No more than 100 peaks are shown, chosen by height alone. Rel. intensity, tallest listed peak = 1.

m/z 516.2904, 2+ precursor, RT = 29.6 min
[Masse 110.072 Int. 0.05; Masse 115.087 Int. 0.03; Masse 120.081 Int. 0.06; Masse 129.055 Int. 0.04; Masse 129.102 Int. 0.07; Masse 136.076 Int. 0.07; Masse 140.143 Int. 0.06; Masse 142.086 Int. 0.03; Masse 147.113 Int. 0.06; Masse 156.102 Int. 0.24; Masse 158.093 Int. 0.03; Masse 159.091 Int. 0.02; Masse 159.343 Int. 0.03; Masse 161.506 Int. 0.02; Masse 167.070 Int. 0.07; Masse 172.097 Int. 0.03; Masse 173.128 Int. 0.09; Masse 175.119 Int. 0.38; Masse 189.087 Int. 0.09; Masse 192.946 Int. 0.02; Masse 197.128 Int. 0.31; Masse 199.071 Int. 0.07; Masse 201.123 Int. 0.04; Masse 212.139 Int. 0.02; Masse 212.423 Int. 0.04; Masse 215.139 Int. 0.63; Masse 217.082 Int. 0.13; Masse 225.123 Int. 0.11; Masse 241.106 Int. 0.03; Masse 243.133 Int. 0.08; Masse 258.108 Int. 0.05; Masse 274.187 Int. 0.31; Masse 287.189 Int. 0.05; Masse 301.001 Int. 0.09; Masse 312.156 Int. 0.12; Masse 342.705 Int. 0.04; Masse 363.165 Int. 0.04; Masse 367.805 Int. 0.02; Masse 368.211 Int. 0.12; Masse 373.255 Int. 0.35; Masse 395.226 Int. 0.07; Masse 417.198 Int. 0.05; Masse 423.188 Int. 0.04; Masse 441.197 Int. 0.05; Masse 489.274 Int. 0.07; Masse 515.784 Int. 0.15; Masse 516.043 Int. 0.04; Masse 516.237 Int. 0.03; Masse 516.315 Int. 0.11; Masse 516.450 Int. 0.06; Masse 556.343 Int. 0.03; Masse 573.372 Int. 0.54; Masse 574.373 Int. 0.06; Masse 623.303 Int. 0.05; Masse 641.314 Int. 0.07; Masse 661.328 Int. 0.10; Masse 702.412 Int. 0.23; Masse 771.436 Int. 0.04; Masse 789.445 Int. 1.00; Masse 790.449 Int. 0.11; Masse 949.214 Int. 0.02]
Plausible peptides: {"ELSEK[Lactyl]VVR": "90%"}
Modified residues: lactylation on K5; Theoretical neutral mass: 1030.5659 Da; Bond coverage: 6 of 7; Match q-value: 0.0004; Observed mass: 1030.566 Da; Order not fixed by the main ion series: E1-L2
Explained peaks:
y1-NH3: 158.093
internal LS-CO: 173.128
y1: 175.119
internal SE-CO: 189.087
internal SE-H2O: 199.071
internal LS: 201.123
a2: 215.139
internal SE: 217.082
b2-H2O: 225.123
b2: 243.133
y2: 274.187
y4^2: 287.189
b3-H2O: 312.156
y5-H2O^2: 342.705
y3: 373.255
y6^2: 395.226
internal SEK[Lactyl]: 417.198
b4-H2O: 441.197
y4-NH3: 556.343
y4: 573.372
y4 isotope: 574.373
b5-H2O: 641.314
y5: 702.412
y6-H2O: 771.436
y6: 789.445
y6 isotope: 790.449

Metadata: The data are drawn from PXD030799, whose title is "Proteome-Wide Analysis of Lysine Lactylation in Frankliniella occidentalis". Taxon: Frankliniella sp. BIOUG14947-G11. Survey of lysine lactylation across the proteome of the western flower thrips, a vector of plant viruses. Whole thrips proteins were digested and lactylated peptides were enriched with an anti-lactyllysine antibody; there are no experimental groups. Whole thrips ground in liquid nitrogen, urea lysis, TCA precipitation, trypsin digestion, anti-L-lactyllysine antibody immunoaffinity enrichment; nanoLC reversed-phase C18, 60 min gradient, Orbitrap data-dependent MS/MS (HCD). Recorded for this sample: material: whole insect; extract: anti-lactyllysine immunoaffinity enrichment. The digestion used trypsin. The instrument in this experiment was Q Exactive HF; ions were fragmented by HCD.